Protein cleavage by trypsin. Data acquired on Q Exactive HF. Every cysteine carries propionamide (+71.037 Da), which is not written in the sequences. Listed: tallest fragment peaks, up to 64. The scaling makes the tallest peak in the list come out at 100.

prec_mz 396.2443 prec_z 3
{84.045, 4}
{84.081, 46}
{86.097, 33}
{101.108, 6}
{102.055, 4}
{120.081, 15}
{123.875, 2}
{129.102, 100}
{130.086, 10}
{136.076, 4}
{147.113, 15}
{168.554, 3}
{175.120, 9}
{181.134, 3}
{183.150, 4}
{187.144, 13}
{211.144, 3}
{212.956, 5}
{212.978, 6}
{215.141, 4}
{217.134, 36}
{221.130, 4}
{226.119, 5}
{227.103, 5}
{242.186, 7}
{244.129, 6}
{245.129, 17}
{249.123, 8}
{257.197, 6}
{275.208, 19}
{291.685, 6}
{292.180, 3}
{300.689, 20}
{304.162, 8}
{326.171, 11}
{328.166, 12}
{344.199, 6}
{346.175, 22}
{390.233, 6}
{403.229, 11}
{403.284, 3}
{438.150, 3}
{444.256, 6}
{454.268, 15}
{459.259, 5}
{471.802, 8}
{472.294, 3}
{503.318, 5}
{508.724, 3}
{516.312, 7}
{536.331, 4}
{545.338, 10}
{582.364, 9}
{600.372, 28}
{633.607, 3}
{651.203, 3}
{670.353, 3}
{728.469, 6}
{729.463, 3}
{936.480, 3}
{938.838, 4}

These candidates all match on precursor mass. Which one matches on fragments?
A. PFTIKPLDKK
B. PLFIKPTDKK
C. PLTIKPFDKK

Choose A, PFTIKPLDKK. Count the b and y ions that match: 12 for A, 5 for B and 5 for C.

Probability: 99%
Peak assignments:
129.102 → y1-H2O
84.081 → K-NH3 immonium
217.134 → a2
86.097 → L/I immonium
600.372 → y5
346.175 → b3
300.689 → y5(2+)
275.208 → y2
245.129 → b2
454.268 → internal KPLD
120.081 → F immonium
147.113 → y1
187.144 → internal TI-CO
328.166 → b3-H2O
326.171 → internal PLD
130.086 → y1-NH3
545.338 → y9(2+)
582.364 → y5-H2O
471.802 → y8(2+)
249.123 → internal FT
242.186 → internal IK
390.233 → y3
728.469 → y6
244.129 → internal DK
101.108 → K immonium
257.197 → y2-H2O
291.685 → y5-H2O(2+)
503.318 → y4
459.259 → b4
536.331 → y9-H2O(2+)
183.150 → internal PL-CO
221.130 → internal FT-CO
215.141 → internal TI
211.144 → internal PL
292.180 → y5-NH3(2+)